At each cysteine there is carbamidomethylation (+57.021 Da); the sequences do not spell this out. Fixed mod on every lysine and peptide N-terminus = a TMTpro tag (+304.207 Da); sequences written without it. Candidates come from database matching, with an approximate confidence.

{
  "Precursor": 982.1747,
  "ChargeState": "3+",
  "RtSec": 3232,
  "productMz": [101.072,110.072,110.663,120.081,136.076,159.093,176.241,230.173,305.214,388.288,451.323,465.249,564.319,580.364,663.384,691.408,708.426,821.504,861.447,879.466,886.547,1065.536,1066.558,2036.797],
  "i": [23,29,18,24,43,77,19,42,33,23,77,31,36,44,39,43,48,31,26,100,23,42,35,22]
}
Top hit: CVVSEWITEQGSWQEIQEK
Confidence: confident
Modifications: only the fixed ones
Precursor error: +3.0 ppm
Intensity explained: 70%
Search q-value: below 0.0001
From protein: Prostaglandin F2 receptor negative regulator (Ptgfrn, Q9WV91)
Protein's organism: Mus musculus
Measured neutral mass: 2943.502 Da
Stretches of unproven order: S4-E5, I7-E15
Fragment assignments:
m/z 101.072: immonium Q
m/z 159.093: immonium W
m/z 305.214: intact tag
m/z 451.323: y1
m/z 465.249: b1
m/z 564.319: b2
m/z 580.364: y2
m/z 663.384: b3
m/z 691.408: y3-NH3
m/z 708.426: y3
m/z 821.504: y4
m/z 861.447: b5-H2O
m/z 879.466: b5
m/z 1065.536: b6

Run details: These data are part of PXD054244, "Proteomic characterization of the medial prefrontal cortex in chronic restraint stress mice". This sample is of Mus musculus origin. Experimental condition: material: medial prefrontal cortex. The proteins underwent trypsin digestion. Which instrument? Orbitrap Fusion Lumos.